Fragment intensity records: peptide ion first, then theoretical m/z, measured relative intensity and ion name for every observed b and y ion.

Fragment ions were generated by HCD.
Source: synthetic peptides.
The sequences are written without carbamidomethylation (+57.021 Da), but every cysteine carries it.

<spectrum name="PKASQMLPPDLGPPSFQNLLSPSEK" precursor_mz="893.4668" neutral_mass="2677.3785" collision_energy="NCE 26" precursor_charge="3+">
<moz>147.113 226.155 276.155 460.240 533.273 547.272 589.816 618.326 643.323 660.356 666.853 722.378 750.888 756.407 758.895 807.430 853.460 896.459 913.470 953.480 961.997 1015.542 1065.540 1110.080 1162.610 1178.624 1235.645 1346.695 1443.748 1500.769</moz>
<height>7 4 3 51 10 18 7 10 8 8 6 100 15 70 5 12 11 6 9 7 90 9 11 8 9 14 34 17 10 7</height>
<ion>"y1" "b2" "y2" "y4" "b10++" "y5" "b11++" "b12++" "b6" "y6" "b13++" "y13++" "y14++" "b7" "b15++" "y15++" "b8" "b17++" "y17++" "b18++" "y18++" "y9" "b10" "b21++" "y10" "b11" "b12" "y12" "y13" "y14"</ion>
</spectrum>

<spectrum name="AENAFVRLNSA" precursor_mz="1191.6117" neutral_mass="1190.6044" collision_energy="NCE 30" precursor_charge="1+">
<moz>315.130 386.167 533.235 560.315 788.405 877.489 901.489 991.532 1102.564 1120.575</moz>
<height>34 54 32 19 41 30 18 93 18 100</height>
<ion>"b3" "b4" "b5" "y5" "b7" "y8" "b8" "y9" "b10" "y10"</ion>
</spectrum>

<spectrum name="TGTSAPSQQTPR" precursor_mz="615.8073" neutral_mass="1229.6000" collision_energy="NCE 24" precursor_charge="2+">
<moz>159.076 260.124 272.172 347.156 373.219 407.214 418.193 442.733 486.249 536.773 565.283 716.369 813.421 884.458 971.490</moz>
<height>3 10 9 3 3 17 21 8 4 6 3 3 100 11 13</height>
<ion>"b2" "b3" "y2" "b4" "y3" "y7++" "b5" "y8++" "y9++" "y10++" "y11++" "y6" "y7" "y8" "y9"</ion>
</spectrum>

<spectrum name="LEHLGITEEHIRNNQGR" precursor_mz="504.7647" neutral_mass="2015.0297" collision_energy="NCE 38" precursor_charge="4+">
<moz>175.119 332.181 360.199 372.697 380.193 429.239 497.768 550.298 562.289 588.285 626.811 677.335 762.387 818.929</moz>
<height>63 15 10 13 36 52 50 19 44 22 41 100 87 19</height>
<ion>"y1" "y8+++" "y3" "y6++" "b3" "y7++" "y8++" "b5" "y9++" "y5" "y10++" "y11++" "y13++" "y14++"</ion>
</spectrum>

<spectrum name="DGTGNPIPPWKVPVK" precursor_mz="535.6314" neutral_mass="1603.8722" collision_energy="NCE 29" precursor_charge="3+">
<moz>147.113 173.056 246.181 274.103 331.125 343.234 427.268 442.302 445.168 475.795 532.337 542.221 570.397 580.863 637.885 655.305 666.395 716.919 756.477 853.529 950.582 1063.666 1160.719</moz>
<height>6 5 4 5 1 5 6 3 8 100 1 4 2 10 4 2 6 3 3 12 61 1 1</height>
<ion>"y1" "b2" "y2" "b3" "b4" "y3" "y7++" "y4" "b5" "y8++" "y9++" "b6" "y5" "y10++" "y11++" "b7" "y12++" "y13++" "y6" "y7" "y8" "y9" "y10"</ion>
</spectrum>

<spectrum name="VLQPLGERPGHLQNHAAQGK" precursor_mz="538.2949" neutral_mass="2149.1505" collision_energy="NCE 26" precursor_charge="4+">
<moz>147.113 204.134 213.160 332.193 341.218 403.230 427.217 471.920 474.267 483.759 514.934 533.941 571.636 603.987 611.326 629.326 646.673 684.368 707.377 725.369 800.409 853.427 856.951 905.477</moz>
<height>2 1 11 1 7 1 1 1 1 2 1 4 3 100 1 1 7 3 1 2 4 1 3 6</height>
<ion>"y1" "y2" "b2" "y3" "b3" "y4" "y8++" "y13+++" "y5" "y9++" "y14+++" "y15+++" "y16+++" "y17+++" "y6" "y12++" "y18+++" "y19+++" "y13++" "y7" "y15++" "y8" "y16++" "y17++"</ion>
</spectrum>

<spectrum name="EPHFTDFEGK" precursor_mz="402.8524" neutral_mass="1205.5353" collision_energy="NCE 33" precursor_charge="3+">
<moz>147.113 204.134 240.626 298.140 333.177 364.156 364.162 480.245 490.727 502.211 511.230 539.254 595.272 612.278 696.320 727.305 843.388 874.373 980.447</moz>
<height>28 100 7 3 33 3 3 29 2 3 1 1 17 1 2 1 2 1 1</height>
<ion>"y1" "y2" "y4++" "y5++" "y3" "b6++" "b3" "y4" "y8++" "b8++" "b4" "y9++" "y5" "b5" "y6" "b6" "y7" "b7" "y8"</ion>
</spectrum>

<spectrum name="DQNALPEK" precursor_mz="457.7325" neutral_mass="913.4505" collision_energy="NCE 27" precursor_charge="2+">
<moz>147.113 244.093 276.155 336.190 358.136 373.208 400.219 429.173 486.292 542.257 557.329 639.310 671.372 768.352 799.431</moz>
<height>10 36 4 1 9 100 2 17 19 4 19 1 64 1 1</height>
<ion>"y1" "b2" "y2" "y6++" "b3" "y3" "y7++" "b4" "y4" "b5" "y5" "b6" "y6" "b7" "y7"</ion>
</spectrum>

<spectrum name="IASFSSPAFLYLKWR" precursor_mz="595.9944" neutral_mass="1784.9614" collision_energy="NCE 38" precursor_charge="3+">
<moz>175.119 185.128 272.160 301.692 361.198 383.224 439.766 489.293 513.300 548.819 597.345 602.377 640.861 684.377 765.441 806.432 836.946 878.525 1025.593 1096.630 1193.683 1280.715 1367.747 1514.815</moz>
<height>25 63 13 1 26 6 4 33 14 7 58 39 13 5 84 1 1 60 58 33 100 18 29 1</height>
<ion>"y1" "b2" "b3" "y4++" "y2" "y5++" "y6++" "y3" "y7++" "y8++" "y9++" "y4" "y10++" "y11++" "y5" "b14++" "y14++" "y6" "y7" "y8" "y9" "y10" "y11" "y12"</ion>
</spectrum>

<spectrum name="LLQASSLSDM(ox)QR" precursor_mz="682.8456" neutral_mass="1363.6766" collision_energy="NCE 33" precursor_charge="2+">
<moz>175.119 227.175 303.178 355.234 383.182 426.271 426.698 450.213 470.214 513.303 565.240 569.761 626.304 652.272 765.356 852.388 939.420 1010.457 1138.516</moz>
<height>18 46 7 56 5 15 2 25 4 3 21 8 2 90 35 54 100 97 35</height>
<ion>"y1" "b2" "y2" "b3" "y6++" "b4" "y7++" "y3" "y8++" "b5" "y4" "y10++" "y11++" "y5" "y6" "y7" "y8" "y9" "y10"</ion>
</spectrum>

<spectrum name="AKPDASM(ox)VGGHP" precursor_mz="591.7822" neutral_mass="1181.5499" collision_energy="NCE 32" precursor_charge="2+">
<moz>116.071 200.139 253.130 310.151 367.172 412.219 443.690 466.241 492.216 534.251 556.264 613.276 700.308 771.345 886.372 930.435 983.425 1067.494</moz>
<height>12 37 3 2 9 2 12 6 100 6 5 3 8 17 21 2 70 2</height>
<ion>"y1" "b2" "y2" "y3" "y4" "b4" "y9++" "y5" "y10++" "b11++" "y11++" "y6" "y7" "y8" "y9" "b10" "y10" "b11"</ion>
</spectrum>

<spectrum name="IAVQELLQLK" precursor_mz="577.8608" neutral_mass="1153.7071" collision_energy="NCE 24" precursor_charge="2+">
<moz>147.113 185.128 260.197 284.197 372.237 388.255 412.255 436.266 485.800 501.340 521.319 541.298 614.424 654.382 743.466 767.466 871.525 895.525 970.593 1008.609 1041.630</moz>
<height>12 67 15 27 1 21 12 14 100 25 7 13 23 14 58 10 88 9 67 9 31</height>
<ion>"y1" "b2" "y2" "b3" "y6++" "y3" "b4" "y7++" "y8++" "y4" "y9++" "b5" "y5" "b6" "y6" "b7" "y7" "b8" "y8" "b9" "y9"</ion>
</spectrum>

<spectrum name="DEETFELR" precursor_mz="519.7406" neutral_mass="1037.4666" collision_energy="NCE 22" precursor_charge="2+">
<moz>175.119 245.077 282.661 288.203 333.184 374.119 397.706 417.246 462.227 475.167 564.314 622.235 665.362 751.278 794.404 864.362</moz>
<height>9 100 2 17 2 37 7 25 3 17 48 2 78 3 93 1</height>
<ion>"y1" "b2" "y4++" "y2" "y5++" "b3" "y6++" "y3" "y7++" "b4" "y4" "b5" "y5" "b6" "y6" "b7"</ion>
</spectrum>

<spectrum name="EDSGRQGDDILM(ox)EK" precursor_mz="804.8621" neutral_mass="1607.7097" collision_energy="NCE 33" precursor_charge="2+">
<moz>147.113 276.155 423.191 536.275 649.359 682.827 740.341 764.386 845.338 960.365 1073.449 1186.533 1333.569</moz>
<height>30 18 31 25 23 47 12 33 26 100 50 52 20</height>
<ion>"y1" "y2" "y3" "y4" "y5" "y12++" "y13++" "y6" "b8" "b9" "b10" "b11" "b12"</ion>
</spectrum>